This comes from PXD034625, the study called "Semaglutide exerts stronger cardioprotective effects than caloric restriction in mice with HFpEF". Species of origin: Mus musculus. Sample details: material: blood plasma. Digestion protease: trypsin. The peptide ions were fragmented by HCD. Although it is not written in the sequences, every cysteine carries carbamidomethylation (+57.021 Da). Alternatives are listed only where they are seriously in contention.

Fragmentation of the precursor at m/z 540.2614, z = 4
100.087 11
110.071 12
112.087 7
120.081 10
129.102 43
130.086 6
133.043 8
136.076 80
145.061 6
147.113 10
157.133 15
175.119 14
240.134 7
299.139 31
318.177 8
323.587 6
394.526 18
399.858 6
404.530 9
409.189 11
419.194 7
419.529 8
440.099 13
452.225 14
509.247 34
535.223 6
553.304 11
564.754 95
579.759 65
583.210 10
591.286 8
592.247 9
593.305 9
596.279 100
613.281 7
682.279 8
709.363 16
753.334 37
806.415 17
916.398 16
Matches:
* KEEPPSLRPAPPPISGGGYR with an iron(III) ion in place of three protons (+52.911 Da) (unlocalised) (low, 40%)
Measured neutral mass: 2157.016 Da
Peak labels:
* 112.09 = imm(R-NH3)
* 136.08 = imm(Y)
* 145.06 = SG internal
* 175.12 = y1
* 240.13 = b2-H2O
* 419.19 = b11+++
* 419.53 = b11+++ iso1
* 440.10 = b3
* 452.23 = y4
* 509.25 = y5
* 579.76 = b10++
* 596.28 = y6
* 709.36 = y7
* 806.42 = y8